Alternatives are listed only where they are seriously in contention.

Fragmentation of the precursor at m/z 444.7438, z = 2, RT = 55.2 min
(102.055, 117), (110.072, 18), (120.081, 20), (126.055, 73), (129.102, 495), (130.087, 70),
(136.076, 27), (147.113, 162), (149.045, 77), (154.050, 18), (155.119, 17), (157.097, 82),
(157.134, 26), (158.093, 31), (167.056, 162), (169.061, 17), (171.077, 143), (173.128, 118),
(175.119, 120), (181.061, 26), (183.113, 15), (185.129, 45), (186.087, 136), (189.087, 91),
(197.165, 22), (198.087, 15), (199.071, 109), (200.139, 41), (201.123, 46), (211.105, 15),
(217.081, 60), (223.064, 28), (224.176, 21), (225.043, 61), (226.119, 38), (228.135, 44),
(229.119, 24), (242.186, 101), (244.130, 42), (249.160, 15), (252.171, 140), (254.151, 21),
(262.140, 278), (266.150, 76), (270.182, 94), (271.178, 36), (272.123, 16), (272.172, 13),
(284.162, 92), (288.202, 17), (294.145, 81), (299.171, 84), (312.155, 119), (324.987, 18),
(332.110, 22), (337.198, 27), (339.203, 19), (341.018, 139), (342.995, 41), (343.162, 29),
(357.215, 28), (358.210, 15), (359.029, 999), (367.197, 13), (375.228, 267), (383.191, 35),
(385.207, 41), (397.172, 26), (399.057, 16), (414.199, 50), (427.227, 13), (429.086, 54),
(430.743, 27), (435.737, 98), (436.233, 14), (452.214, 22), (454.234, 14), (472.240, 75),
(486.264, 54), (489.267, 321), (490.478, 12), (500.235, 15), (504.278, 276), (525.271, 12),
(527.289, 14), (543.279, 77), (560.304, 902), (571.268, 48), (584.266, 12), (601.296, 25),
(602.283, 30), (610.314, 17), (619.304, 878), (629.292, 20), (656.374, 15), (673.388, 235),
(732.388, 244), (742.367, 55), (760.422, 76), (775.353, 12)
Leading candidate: [+27.9949]-KIDESIR
Est. probability: 0.50
Could also be: K[+27.9949]IDESIR (0.35)
Organism: Saccharomyces cerevisiae | Measured neutral mass: 887.473 Da
Identified fragments, taking the likeliest candidate:
* 102.055 = immonium E
* 129.102 = a1
* 157.097 = b1
* 158.093 = y1-NH3
* 175.119 = y1
* 242.186 = a2
* 244.130 = y4-NH3(2+)
* 252.171 = b2-H2O
* 270.182 = b2
* 271.178 = y2-NH3
* 288.202 = y2
* 332.110 = internal-DES
* 357.215 = a3
* 358.210 = y3-NH3
* 367.197 = b3-H2O
* 385.207 = b3
* 435.737 = p-H2O(2+)
* 436.233 = p-NH3(2+)
* 486.264 = y4-H2O
* 504.278 = y4
* 601.296 = y5-H2O
* 602.283 = y5-NH3
* 619.304 = y5
* 732.388 = y6

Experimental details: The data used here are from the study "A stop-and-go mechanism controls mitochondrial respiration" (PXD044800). The biological source of the sample is Saccharomyces cerevisiae. Recorded for this sample: material: mitochondria. Peptides were generated by digestion with trypsin. Source instrument: Orbitrap Exploris 480.